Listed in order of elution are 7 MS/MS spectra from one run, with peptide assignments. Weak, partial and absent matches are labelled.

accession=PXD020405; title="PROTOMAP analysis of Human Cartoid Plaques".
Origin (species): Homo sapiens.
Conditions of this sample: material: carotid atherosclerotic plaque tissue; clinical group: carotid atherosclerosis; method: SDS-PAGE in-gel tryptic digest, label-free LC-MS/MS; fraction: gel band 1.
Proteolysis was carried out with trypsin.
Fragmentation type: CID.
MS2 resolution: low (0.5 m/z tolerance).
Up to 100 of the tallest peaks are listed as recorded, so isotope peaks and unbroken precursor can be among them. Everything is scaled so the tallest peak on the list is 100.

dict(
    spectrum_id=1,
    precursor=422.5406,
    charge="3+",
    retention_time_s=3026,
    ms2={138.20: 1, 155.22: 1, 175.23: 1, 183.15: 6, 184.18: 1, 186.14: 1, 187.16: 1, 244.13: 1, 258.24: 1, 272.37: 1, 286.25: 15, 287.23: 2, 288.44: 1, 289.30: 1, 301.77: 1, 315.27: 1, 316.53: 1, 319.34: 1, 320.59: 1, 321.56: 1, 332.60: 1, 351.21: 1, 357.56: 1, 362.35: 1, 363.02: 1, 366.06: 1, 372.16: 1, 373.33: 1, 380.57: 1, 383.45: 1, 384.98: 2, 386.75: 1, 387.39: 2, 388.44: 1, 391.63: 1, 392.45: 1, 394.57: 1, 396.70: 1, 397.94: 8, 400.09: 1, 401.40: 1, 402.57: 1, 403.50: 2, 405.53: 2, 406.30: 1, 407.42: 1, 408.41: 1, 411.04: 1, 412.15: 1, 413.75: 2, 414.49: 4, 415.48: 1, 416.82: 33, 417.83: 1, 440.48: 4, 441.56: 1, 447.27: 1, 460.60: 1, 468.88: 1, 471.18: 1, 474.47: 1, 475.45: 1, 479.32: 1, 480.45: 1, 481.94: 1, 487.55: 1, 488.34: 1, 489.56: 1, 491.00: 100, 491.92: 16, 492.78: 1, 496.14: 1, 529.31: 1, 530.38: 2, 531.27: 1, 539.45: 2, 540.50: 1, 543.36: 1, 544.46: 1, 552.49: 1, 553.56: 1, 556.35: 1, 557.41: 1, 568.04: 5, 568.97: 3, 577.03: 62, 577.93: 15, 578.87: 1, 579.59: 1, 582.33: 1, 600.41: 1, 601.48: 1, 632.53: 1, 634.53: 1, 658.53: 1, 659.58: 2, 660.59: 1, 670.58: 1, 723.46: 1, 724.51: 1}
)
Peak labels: 440.48 = y7++, 491.00 = y8++ +T, 577.03 = y9++ +D(cam), 286.25 = b2 +LD(cam), 568.04 = y9-H2O++, 416.82 = p-H2O+++
Peptide: LD(cam)TRPFC(cam)SGR - 90%

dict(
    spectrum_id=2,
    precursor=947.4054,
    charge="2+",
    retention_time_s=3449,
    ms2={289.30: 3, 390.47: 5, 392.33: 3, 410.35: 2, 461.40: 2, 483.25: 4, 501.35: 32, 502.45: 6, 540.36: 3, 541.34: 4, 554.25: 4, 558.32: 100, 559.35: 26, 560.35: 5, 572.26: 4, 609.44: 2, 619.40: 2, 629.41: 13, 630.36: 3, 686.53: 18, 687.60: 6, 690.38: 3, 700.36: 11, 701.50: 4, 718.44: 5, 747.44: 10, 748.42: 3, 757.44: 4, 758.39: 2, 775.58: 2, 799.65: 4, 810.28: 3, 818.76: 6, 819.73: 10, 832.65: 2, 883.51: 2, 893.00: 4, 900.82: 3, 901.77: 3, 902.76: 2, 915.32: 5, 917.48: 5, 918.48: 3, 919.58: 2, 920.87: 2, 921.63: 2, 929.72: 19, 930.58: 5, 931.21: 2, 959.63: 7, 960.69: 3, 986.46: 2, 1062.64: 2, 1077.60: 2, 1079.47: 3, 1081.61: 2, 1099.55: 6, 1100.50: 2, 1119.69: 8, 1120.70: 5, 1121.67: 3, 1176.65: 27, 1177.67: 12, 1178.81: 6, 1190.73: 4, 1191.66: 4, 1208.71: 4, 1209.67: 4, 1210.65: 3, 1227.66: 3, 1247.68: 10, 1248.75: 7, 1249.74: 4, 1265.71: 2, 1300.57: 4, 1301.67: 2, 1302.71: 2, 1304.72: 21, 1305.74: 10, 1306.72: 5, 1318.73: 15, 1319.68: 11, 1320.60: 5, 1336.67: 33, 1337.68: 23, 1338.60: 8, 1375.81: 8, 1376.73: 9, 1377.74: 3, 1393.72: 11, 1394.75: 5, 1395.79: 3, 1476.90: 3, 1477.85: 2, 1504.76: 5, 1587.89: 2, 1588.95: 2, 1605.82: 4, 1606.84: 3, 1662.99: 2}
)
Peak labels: nothing assigned
Peptide: not identified

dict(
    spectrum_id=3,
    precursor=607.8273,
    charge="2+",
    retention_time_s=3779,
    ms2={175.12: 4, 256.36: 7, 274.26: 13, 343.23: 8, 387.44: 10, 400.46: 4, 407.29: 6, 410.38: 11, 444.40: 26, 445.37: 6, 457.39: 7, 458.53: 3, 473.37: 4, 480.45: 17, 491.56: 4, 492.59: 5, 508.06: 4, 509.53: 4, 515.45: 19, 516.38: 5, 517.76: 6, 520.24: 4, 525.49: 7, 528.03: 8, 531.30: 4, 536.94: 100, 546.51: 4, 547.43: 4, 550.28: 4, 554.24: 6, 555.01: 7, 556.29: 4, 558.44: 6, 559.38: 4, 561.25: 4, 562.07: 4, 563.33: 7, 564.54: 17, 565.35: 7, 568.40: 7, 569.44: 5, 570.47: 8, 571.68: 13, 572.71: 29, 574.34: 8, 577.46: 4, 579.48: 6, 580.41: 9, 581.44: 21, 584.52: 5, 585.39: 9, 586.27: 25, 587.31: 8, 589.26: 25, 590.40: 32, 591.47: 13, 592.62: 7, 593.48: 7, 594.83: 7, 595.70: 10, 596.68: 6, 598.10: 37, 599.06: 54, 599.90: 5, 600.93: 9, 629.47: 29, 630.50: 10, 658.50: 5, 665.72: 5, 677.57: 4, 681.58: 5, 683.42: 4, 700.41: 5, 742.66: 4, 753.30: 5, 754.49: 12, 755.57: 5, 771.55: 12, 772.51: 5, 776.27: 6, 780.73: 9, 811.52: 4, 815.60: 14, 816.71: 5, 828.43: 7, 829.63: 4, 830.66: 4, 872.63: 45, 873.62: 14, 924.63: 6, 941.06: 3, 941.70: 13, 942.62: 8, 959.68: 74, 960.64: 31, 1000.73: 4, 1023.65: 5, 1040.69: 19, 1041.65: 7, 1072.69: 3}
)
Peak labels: 274.26 = y2 +VR, 387.44 = y3 +L, 444.40 = y4 +G, 515.45 = y5 +A, 629.47 = y6 +N, 815.60 = y7 +E(cam), 872.63 = y8 +G, 959.68 = y9 +S, 480.45 = y9++, 1072.69 = y10 +I, 536.94 = y10++, 572.71 = y11++ +A, 400.46 = b5, 700.41 = b7 +E(cam)N, 771.55 = b8 +A, 828.43 = b9 +G, 941.70 = b10 +L, 1040.69 = b11 +V, 568.40 = b6-H2O, 683.42 = b7-NH3, 754.49 = b8-NH3, 811.52 = b9-NH3, 924.63 = b10-NH3, 1023.65 = b11-NH3, 558.44 = a6, 599.06 = p-H2O++, 445.37 = y4 13C, 516.38 = y5 13C, 630.50 = y6 13C, 755.57 = b8-NH3 13C, 772.51 = b8 13C, 816.71 = y7 13C, 829.63 = b9 13C, 873.62 = y8 13C, 960.64 = y9 13C, 1041.65 = b11 13C
Peptide: AAISGE(cam)NAGLVR - 90%

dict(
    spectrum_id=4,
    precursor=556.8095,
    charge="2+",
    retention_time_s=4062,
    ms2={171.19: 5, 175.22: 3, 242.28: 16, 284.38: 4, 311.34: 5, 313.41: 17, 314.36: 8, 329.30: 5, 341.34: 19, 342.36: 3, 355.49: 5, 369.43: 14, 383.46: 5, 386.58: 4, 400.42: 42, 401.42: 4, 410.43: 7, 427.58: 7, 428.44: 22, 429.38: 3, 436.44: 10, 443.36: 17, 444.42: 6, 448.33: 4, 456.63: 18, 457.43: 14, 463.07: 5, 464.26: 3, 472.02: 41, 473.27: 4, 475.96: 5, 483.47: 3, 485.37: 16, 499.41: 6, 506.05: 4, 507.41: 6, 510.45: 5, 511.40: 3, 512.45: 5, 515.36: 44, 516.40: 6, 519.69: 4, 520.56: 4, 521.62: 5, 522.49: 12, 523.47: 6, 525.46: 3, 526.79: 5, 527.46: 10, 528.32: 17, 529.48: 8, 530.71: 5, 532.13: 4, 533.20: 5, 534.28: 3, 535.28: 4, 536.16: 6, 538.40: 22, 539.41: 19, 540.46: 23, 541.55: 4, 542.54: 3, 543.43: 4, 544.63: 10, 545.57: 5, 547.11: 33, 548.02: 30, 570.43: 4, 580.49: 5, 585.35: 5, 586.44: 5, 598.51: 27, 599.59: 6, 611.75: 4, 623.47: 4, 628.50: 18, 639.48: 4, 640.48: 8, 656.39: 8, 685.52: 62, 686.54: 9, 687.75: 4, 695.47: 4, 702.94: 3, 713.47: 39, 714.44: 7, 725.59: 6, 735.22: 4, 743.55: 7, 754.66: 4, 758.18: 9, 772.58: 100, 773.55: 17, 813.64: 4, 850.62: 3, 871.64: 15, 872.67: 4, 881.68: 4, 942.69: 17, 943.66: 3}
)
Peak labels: nothing assigned
Peptide: none found

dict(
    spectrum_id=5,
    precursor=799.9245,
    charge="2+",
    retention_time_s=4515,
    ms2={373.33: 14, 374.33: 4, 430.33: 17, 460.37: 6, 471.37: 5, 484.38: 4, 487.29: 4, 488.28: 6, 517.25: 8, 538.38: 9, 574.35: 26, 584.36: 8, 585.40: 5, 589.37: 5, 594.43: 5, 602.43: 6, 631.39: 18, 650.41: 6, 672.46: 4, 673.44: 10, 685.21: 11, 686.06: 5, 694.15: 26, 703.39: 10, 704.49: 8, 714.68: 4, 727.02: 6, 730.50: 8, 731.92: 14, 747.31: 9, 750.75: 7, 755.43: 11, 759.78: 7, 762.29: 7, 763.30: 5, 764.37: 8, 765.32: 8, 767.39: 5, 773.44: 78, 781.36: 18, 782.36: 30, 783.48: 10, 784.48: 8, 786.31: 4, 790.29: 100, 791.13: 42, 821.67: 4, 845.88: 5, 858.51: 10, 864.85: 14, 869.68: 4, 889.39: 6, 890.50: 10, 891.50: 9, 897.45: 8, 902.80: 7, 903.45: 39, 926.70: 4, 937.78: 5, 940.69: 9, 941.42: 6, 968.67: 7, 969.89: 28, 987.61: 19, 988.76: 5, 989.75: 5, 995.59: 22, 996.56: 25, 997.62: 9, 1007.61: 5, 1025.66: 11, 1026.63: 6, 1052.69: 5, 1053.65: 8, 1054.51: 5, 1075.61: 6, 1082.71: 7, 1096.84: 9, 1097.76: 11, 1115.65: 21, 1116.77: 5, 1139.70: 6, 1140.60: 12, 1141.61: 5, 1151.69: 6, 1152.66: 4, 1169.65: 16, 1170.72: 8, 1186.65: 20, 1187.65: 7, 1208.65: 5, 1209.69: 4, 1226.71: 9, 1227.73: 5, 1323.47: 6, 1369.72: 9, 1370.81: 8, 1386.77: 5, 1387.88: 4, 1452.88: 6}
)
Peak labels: 373.33 = y3 +PEK, 460.37 = y4 +S, 517.25 = y5 +G, 574.35 = y6 +G, 673.44 = y7 +V, 987.61 = y9 +E(cam)Q, 1115.65 = y10 +Q, 1186.65 = y11 +A, 650.41 = y12++ +L, 1386.77 = y13 +S, 694.15 = y13++, 484.38 = b5, 926.70 = b8 +QE(cam)Q, 1025.66 = b9 +V, 1082.71 = b10 +G, 1139.70 = b11 +G, 1226.71 = b12 +S, 1452.88 = b14 +PE, 1169.65 = y11-NH3, 1369.72 = y13-NH3, 594.43 = b6-H2O, 1007.61 = b9-H2O, 1208.65 = b12-H2O, 374.33 = y3 13C, 988.76 = y9 13C, 1026.63 = b9 13C, 1116.77 = y10 13C, 1170.72 = y11-NH3 13C, 1187.65 = y11 13C, 1227.73 = b12 13C, 1370.81 = y13-NH3 13C, 1387.88 = y13 13C
Peptide: VLSLAQE(cam)QVGGSPEK - 60%; alternatively VLSLAQEQVGGSPE(cam)K - 10%
Same sequence; the site is what is uncertain.

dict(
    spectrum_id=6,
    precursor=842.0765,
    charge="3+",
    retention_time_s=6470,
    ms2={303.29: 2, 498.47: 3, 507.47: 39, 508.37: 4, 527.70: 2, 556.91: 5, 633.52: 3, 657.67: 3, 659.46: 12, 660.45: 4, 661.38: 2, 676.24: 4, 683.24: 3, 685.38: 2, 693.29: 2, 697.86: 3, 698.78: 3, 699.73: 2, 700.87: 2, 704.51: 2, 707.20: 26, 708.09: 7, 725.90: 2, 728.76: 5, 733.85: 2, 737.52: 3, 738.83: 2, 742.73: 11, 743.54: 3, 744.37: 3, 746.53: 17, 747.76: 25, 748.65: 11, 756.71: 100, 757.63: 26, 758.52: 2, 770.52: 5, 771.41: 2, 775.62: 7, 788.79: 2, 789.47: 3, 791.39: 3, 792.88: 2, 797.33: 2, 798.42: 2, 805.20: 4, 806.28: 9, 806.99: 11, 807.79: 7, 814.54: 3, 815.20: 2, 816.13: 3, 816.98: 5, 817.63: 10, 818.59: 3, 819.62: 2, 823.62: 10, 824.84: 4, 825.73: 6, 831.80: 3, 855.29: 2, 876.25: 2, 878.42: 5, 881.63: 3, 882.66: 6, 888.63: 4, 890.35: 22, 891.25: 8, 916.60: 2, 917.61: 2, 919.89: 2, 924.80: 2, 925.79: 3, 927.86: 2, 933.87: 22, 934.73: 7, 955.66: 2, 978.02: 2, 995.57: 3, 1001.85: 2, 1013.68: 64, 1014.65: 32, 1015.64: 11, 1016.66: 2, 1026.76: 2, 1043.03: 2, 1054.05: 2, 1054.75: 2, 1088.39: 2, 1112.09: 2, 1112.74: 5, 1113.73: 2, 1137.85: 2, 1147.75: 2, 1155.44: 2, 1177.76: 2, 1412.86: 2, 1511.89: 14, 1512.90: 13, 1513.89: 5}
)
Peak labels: 659.46 = y6, 746.53 = y7 +S, 817.63 = y8 +A, 916.60 = y9 +V, 1013.68 = y10 +P, 507.47 = y10++, 1112.74 = y11 +V, 556.91 = y11++, 728.76 = y14++ +PFV, 770.52 = b6, 1412.86 = b12, 707.20 = b12++, 1511.89 = b13 +V, 756.71 = b13++, 805.20 = b14++ +P, 890.35 = b16++ +VA, 933.87 = b17++ +S, 747.76 = b13-H2O++, 660.45 = y6 13C, 771.41 = b6 13C, 818.59 = y8 13C, 1014.65 = y10 13C, 1113.73 = y11 13C, 1512.90 = b13 13C
Peptide: FNEEHIPDSPFVVPVASPSGD(cam)AR - 65%

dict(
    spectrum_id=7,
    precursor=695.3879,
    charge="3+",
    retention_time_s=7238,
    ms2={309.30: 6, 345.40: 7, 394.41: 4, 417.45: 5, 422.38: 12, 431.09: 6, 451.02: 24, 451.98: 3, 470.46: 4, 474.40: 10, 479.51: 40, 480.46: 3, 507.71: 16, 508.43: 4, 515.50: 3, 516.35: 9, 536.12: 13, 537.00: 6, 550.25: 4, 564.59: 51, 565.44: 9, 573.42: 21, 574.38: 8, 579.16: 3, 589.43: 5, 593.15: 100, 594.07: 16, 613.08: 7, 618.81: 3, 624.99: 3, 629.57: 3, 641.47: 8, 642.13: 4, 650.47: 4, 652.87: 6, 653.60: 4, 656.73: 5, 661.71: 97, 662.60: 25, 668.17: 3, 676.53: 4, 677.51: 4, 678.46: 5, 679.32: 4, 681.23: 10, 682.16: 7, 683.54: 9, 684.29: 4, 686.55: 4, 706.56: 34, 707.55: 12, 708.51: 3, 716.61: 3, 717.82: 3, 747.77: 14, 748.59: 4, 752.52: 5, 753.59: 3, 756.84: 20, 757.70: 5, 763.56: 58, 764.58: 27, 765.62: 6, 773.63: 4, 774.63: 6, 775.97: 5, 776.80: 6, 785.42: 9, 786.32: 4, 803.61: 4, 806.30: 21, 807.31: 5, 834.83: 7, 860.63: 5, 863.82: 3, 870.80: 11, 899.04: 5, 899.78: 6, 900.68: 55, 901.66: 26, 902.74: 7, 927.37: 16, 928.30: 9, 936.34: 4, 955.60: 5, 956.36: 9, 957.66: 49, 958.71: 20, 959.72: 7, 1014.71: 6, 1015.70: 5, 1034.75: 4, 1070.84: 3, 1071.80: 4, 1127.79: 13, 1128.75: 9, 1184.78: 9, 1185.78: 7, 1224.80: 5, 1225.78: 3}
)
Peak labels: nothing assigned
Peptide: unassigned